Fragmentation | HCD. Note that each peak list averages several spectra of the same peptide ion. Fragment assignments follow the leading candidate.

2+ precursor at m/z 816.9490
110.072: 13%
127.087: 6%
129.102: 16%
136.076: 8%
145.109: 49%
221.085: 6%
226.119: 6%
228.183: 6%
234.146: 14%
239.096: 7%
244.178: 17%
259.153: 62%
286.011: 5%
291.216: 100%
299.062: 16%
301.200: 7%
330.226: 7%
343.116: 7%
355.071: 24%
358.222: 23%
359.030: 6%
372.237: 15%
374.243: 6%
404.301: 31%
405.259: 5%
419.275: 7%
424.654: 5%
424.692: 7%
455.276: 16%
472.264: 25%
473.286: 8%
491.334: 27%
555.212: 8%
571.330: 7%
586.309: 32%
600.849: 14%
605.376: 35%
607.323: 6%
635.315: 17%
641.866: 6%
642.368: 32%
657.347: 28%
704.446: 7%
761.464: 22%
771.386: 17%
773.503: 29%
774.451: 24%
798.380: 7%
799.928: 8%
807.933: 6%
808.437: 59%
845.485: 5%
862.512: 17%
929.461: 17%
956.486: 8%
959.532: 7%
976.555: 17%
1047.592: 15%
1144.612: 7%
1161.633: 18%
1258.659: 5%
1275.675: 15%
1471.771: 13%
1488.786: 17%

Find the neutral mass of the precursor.
Mass (neutral) 1631.883 Da, computed as (m/z − 1.00728) × 2.

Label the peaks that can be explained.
{"cleaved tag": 145.109, "b1": 259.153, "y1": 291.216, "a2": 330.226, "b2": 358.222, "y6-H2O^2": 372.237, "y2": 404.301, "b3": 472.264, "y3": 491.334, "b4": 586.309, "y4": 605.376, "b5": 657.347, "y5": 704.446, "y6": 761.464, "b6": 771.386, "prec-NH3^2": 808.437, "y7-NH3": 845.485, "y7": 862.512, "b8": 929.461, "y8-NH3": 959.532, "y8": 976.555, "y9": 1047.592, "y10-NH3": 1144.612, "y10": 1161.633, "y11-NH3": 1258.659, "y11": 1275.675}

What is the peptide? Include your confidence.
(+144.10)-NVNNANTGVNSLK(+144.10) [99%]

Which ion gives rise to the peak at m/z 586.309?
That's b4 at m/z 586.309, in other words the first 4 residues (NVNN), charge 1+.

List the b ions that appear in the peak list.
b1, b2, b3, b4, b5, b6 and b8.

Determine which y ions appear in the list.
y1, y2, y3, y4, y5, y6, y7, y8, y9, y10 and y11.